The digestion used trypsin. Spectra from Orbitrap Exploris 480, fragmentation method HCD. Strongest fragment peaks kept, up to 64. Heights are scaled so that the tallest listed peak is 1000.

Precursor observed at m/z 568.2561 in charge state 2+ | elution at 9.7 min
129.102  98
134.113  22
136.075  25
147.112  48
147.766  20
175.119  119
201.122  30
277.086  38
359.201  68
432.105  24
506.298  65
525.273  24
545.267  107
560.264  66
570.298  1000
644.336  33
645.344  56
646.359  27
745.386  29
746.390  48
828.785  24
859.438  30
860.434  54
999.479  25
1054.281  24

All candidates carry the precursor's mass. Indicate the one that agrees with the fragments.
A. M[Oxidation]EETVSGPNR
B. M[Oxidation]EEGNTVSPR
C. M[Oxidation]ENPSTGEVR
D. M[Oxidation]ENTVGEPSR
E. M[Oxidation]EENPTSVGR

Answer: D

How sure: 0.99
Peak assignments: 175.12 is y1, 359.20 is y3, 545.27 is y5, 644.34 is y6, 745.39 is y7, 859.44 is y8, 277.09 is b2